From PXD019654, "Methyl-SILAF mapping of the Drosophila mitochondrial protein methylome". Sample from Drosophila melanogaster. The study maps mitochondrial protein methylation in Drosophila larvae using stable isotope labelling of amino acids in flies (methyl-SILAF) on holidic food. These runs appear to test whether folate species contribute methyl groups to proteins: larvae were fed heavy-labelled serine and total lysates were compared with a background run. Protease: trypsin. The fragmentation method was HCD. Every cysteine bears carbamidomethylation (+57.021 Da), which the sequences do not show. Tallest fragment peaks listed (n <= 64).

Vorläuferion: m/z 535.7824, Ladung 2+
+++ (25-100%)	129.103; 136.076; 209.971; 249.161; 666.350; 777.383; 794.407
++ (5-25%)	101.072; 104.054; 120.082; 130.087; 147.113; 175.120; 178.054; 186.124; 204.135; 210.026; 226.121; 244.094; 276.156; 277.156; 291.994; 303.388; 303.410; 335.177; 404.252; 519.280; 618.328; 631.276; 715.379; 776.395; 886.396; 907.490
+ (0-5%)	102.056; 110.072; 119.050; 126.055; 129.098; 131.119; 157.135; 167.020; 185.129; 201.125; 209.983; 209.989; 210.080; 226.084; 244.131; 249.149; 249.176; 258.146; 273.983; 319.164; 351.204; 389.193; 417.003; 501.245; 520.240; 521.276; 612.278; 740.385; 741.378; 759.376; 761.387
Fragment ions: a2+ 249.161; Y immonium 136.076; y1-H2O+ 129.103; y6+ 794.407; y5+ 666.350; y1+ 147.113; b2+ 277.156; y6-H2O+ 776.395; y1-NH3+ 130.087; F immonium 120.082; y3+ 404.252; Q immonium 101.072; y7+ 907.490; y4+ 519.280; y2+ 276.156; y2-H2O+ 258.146; int. FDKE 520.240; int. DK 244.131; E immonium 102.056
Possible identities:
1. YIQFDKEK (prob. 99%)
Elemental formula: C50H75N11O15
Precursor error: +5.4 ppm
Explained intensity: 58%
Bond coverage: 7 of 7
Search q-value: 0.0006
Organism: Drosophila melanogaster